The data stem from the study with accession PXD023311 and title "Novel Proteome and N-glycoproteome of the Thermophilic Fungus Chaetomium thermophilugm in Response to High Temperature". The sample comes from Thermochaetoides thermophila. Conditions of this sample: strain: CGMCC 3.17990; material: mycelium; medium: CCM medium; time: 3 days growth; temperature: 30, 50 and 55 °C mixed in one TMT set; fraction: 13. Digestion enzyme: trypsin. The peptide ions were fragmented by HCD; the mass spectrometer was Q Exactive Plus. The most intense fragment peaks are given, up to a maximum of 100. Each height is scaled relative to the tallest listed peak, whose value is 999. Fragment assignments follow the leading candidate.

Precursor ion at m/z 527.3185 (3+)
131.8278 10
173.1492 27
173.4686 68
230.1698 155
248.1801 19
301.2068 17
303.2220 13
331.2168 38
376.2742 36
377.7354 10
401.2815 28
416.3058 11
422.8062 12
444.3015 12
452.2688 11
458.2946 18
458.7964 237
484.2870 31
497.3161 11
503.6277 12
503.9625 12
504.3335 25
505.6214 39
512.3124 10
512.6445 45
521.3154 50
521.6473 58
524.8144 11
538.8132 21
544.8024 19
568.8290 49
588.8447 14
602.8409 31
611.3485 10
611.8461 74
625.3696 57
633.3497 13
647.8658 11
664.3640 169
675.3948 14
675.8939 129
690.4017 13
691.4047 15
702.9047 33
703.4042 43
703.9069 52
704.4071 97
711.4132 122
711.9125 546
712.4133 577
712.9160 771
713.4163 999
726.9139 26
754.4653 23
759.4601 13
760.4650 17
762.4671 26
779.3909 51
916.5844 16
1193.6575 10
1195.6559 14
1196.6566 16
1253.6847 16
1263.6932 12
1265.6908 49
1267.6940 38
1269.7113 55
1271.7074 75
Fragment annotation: 230.1698 (tag ion); 303.2220 (a1); 331.2168 (b1); 376.2742 (y1); 401.2815 (b3(2+)); 416.3058 (a2); 444.3015 (b2); 458.7964 (b4(2+)); 504.3335 (y2); 521.3154 (p-18(3+)); 521.6473 (p-17(3+)); 538.8132 (b5(2+)); 568.8290 (y5(2+)); 602.8409 (b6(2+)); 625.3696 (y6(2+)); 664.3640 (y3); 779.3909 (y4); 916.5844 (b4)
Peptide call: [+229.1629]-TIK[+229.1629]DC[+57.0215]QK[+229.1629]
ID confidence: 99%
Modifications: a TMT 6/10/11-plex tag on the N-terminus, a TMT 6/10/11-plex tag on K3, carbamidomethylation on C5 and a TMT 6/10/11-plex tag on K7
Matched intensity: 20%
Backbone bonds with an ion: 6 of 6
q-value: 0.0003
Measured neutral mass: 1578.934 Da